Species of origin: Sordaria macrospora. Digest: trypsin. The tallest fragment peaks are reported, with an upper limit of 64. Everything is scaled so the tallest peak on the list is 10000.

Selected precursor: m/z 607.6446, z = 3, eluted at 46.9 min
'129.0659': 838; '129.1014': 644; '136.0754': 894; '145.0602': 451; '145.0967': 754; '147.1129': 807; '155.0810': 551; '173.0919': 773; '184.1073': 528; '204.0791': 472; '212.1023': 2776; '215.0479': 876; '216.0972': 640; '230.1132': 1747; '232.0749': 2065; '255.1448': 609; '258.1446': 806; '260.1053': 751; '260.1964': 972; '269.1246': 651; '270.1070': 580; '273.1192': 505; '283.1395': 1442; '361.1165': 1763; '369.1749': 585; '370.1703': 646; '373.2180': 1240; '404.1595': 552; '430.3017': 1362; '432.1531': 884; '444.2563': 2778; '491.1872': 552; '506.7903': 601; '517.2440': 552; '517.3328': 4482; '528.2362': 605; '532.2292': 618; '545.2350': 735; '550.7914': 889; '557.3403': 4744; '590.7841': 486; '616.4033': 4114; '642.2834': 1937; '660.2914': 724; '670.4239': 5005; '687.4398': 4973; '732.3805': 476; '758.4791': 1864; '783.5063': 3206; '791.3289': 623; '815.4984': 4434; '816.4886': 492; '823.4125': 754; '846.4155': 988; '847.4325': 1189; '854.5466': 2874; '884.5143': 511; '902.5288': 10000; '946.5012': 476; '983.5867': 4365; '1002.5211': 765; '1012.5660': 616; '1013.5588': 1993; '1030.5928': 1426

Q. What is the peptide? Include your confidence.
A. GATASSANMQSGAAVSGLLK [confident]

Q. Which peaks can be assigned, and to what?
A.
- y1, 147.1129
- y2, 260.1964
- y4, 430.3017
- y5, 517.3328
- y6, 616.4033
- y7, 687.4398
- y8, 758.4791
- y9, 815.4984
- y10, 902.5288
- y11, 1030.5928
- b2, 129.0659
- b3, 230.1132
- b8, 660.2914
- b9, 791.3289
- y1-18, 129.1014
- y10-18, 884.5143
- y11-17, 1013.5588
- y11-18^2, 506.7903
- b3-18, 212.1023
- b4-18, 283.1395
- b5-18, 370.1703
- b7-18, 528.2362
- b8-18, 642.2834
- internal SG, 145.0602
- internal AT-28, 145.0967
- internal AT-18, 155.0810
- internal AT, 173.0919
- internal QS, 216.0972
- internal AVS, 258.1446
- internal MQ, 260.1053
- internal SAN, 273.1192
- internal SANM, 404.1595

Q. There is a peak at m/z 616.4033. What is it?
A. m/z 616.4033 is identified as y6, representing the last 6 residues (VSGLLK), charge 1+.

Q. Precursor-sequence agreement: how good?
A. From the calculated m/z, 607.6439, an error of +1.2 ppm follows.

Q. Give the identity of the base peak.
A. Identity of m/z 902.5288: y10 - the last 10 residues (SGAAVSGLLK), charge 1+.